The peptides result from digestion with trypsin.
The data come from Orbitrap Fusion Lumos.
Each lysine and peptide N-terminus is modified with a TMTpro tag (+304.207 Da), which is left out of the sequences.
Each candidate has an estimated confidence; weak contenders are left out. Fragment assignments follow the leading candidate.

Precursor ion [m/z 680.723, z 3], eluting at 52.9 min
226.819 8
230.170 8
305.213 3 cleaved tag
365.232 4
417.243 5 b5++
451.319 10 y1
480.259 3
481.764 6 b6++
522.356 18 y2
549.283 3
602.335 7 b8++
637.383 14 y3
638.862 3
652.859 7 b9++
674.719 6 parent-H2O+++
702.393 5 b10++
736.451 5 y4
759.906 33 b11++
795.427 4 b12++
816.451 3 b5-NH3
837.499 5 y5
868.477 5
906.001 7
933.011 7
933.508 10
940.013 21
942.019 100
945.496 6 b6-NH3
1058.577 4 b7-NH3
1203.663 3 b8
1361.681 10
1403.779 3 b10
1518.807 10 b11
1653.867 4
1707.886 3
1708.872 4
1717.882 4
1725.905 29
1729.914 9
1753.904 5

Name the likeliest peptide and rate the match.
SLGRDEIQTVDAK [99%]

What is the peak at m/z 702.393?
m/z 702.393 = b10++; the first 10 residues (SLGRDEIQTV), charge 2+.

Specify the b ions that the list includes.
b5, b6, b8, b9, b10, b11 and b12.

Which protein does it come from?
Lipoprotein (Bd0998, Q6MP66), residues 124 to 136.